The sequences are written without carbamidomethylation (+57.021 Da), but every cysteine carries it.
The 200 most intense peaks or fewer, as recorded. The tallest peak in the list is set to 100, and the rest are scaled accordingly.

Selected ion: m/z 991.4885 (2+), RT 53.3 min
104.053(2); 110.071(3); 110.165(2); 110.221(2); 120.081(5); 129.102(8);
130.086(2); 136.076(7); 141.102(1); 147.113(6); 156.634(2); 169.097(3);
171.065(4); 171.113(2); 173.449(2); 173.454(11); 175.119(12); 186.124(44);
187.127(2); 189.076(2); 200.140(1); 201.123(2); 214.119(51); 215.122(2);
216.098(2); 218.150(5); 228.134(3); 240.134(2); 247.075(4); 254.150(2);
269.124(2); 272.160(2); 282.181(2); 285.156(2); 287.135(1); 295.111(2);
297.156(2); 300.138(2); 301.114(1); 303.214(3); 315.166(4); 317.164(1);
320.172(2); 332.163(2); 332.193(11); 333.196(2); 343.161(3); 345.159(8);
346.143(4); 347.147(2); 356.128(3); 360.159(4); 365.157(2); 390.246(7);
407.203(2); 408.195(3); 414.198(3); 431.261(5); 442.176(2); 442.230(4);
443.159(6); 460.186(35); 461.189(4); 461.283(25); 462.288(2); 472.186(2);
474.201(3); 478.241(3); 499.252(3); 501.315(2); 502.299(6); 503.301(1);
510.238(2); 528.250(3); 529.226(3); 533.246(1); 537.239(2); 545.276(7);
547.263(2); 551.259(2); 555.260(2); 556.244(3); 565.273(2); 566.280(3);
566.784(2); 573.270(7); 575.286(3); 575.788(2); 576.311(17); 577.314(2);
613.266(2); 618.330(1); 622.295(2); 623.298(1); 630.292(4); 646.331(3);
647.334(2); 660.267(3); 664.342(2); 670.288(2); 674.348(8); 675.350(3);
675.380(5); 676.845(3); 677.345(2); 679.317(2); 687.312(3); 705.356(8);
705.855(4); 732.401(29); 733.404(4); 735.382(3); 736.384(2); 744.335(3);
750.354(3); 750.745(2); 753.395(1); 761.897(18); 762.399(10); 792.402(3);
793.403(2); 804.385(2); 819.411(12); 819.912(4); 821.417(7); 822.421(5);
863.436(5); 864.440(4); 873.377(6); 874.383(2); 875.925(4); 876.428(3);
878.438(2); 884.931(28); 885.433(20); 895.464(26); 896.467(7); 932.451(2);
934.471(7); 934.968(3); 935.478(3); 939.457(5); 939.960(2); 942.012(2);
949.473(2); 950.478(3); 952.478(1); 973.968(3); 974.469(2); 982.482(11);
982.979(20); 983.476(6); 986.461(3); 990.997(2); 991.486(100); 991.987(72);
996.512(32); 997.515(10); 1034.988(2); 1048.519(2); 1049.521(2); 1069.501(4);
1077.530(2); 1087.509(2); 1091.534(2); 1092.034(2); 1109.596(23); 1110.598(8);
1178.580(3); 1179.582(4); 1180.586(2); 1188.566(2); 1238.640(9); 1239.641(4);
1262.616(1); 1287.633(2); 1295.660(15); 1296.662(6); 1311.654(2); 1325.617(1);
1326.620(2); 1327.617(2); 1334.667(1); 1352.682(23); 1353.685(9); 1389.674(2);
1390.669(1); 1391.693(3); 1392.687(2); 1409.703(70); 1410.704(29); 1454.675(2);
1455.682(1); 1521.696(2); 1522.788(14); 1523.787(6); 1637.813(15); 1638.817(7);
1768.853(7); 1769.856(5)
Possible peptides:
1. NVMDLGGGELTYGVDASKR (99%)
Calculated monoisotopic mass: 1980.9575 Da; Precursor error: +2.5 ppm; Cleavages seen: 18 of 18; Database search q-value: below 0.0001; Precursor neutral mass: 1980.962 Da; Order not shown by the fragments: none
Fragment annotation:
imm M 104.053
imm Y 136.076
internal LG 171.113
y_1 175.119
a_2 186.124
a_2 M+1 187.127
b_2 214.119
b_2 M+1 215.122
internal LGG 228.134
internal MD 247.075
internal LGGG 285.156
internal GGGE 301.114
y_2 303.214
a_3 317.164
internal DLGG 343.161
b_3 345.159
internal VMD 346.143
internal VMD M+1 347.147
internal MDL 360.159
y_3 390.246
b_4-H2O 442.176
b_4-NH3 443.159
b_4 460.186
b_4 M+1 461.189
y_4 461.283
y_4 M+1 462.288
a_5 545.276
b_5-H2O 555.260
b_5-NH3 556.244
b_5 573.270
y_5 576.311
y_5 M+1 577.314
b_6-NH3 613.266
b_6 630.292
b_7-NH3 670.288
y_6 675.380
y_13(2+) 676.845
y_13(2+) M+1 677.345
b_7 687.312
y_14(2+) 705.356
y_14(2+) M+1 705.855
y_7 732.401
y_7 M+1 733.404
b_8 744.335
y_15(2+) 761.897
y_15(2+) M+1 762.399
y_16(2+) 819.411
y_16(2+) M+1 819.912
b_9 873.377
b_9 M+1 874.383
y_17-H2O(2+) 875.925
y_17-H2O(2+) M+1 876.428
y_8-NH3 878.438
y_17(2+) 884.931
y_17(2+) M+1 885.433
y_8 895.464
y_8 M+1 896.467
y_18(2+) 934.471
y_18(2+) M+1 934.968
p-H2O(2+) 982.482
p-NH3(2+) 982.979
p-NH3(2+) M+1 983.476
b_10 986.461
p(2+) 991.486
p(2+) M+1 991.987
y_9 996.512
y_9 M+1 997.515
b_11-H2O 1069.501
b_11 1087.509
y_10 1109.596
y_10 M+1 1110.598
y_11 1238.640
y_11 M+1 1239.641
y_12 1295.660
y_12 M+1 1296.662
y_13-H2O 1334.667
y_13 1352.682
y_13 M+1 1353.685
y_14-H2O 1391.693
y_14-H2O M+1 1392.687
y_14 1409.703
y_14 M+1 1410.704
b_15 1521.696
y_15 1522.788
y_15 M+1 1523.787
y_16 1637.813
y_16 M+1 1638.817
y_17 1768.853
y_17 M+1 1769.856

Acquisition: Species in the dataset: Sulfurospirillum multivorans and Sulfurospirillum cavolei NBRC 109482. The sample: material: cells; extract: crude extract, short SDS gel cleanup. The proteins were cleaved with trypsin. Mass spectrometer Orbitrap Fusion, fragmentation HCD.